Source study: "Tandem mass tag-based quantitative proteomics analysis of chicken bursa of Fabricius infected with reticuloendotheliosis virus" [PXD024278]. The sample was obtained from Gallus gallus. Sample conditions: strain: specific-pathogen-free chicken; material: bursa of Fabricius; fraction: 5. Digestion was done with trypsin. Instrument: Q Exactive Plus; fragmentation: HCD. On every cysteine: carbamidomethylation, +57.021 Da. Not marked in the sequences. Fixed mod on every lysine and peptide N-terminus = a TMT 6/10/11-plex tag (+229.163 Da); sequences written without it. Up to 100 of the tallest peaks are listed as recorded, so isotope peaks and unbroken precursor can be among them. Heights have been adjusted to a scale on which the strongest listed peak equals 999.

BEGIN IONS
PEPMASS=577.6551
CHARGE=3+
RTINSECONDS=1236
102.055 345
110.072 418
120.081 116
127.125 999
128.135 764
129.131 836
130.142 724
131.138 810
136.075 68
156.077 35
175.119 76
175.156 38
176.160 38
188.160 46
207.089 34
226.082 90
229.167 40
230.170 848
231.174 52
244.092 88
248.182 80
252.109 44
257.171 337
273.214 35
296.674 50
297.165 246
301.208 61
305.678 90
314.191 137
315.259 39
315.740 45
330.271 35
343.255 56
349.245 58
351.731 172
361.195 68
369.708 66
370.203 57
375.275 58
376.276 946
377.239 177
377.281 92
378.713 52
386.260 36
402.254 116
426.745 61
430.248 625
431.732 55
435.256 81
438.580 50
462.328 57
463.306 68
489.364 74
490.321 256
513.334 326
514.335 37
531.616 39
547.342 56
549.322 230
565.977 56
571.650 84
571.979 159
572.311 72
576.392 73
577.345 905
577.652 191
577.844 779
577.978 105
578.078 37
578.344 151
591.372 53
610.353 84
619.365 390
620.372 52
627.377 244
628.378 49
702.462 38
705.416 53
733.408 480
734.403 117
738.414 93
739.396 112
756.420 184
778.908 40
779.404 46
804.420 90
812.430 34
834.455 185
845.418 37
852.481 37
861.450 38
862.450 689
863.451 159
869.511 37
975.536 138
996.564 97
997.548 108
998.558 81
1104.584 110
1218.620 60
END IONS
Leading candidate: FIENELENHK [very strong]
PTMs: only the fixed ones; Chemical formula: C72[13C]8H125N17[15N]2O23; Calculated mass: 1729.9405 Da; Cleavages seen: 9 of 9; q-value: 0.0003; Protein match: Highly divergent homeobox (HDX, Q5ZKW8); Protein positions: 619-628; Organism: Gallus gallus; Observed mass: 1729.943 Da
Annotated peaks: 102.055 = Imm-E, 110.072 = Imm-H, 120.081 = Imm-F, 127.125 = reporter ion, 128.135 = reporter ion, 129.131 = reporter ion, 130.142 = reporter ion, 131.138 = reporter ion, 226.082 = int. EN-H2O, 230.170 = whole tag, 231.174 = whole tag isotope, 244.092 = int. EN, 252.109 = int. NH, 257.171 = y2++, 305.678 = y3-NH3++, 314.191 = y3++, 349.245 = a1, 369.708 = y4-H2O++, 370.203 = y4-NH3++, 376.276 = y1, 377.239 = b1, 377.281 = y1 isotope, 378.713 = y4++, 426.745 = y5-NH3++, 435.256 = y5++, 462.328 = a2, 490.321 = b2, 513.334 = y2, 514.335 = y2 isotope, 571.650 = precursor-H2O+++, 571.979 = precursor-NH3+++, 572.311 = precursor-NH3+++ isotope, 577.652 = precursor+++, 591.372 = a3, 610.353 = y3-NH3, 619.365 = b3, 620.372 = b3 isotope, 627.377 = y3, 628.378 = y3 isotope, 705.416 = a4, 733.408 = b4, 738.414 = y4-H2O, 739.396 = y4-NH3, 756.420 = y4, 834.455 = a5, 845.418 = b5-NH3, 852.481 = y5-NH3, 862.450 = b5, 863.451 = b5 isotope, 869.511 = y5, 975.536 = b6, 1104.584 = b7, 1218.620 = b8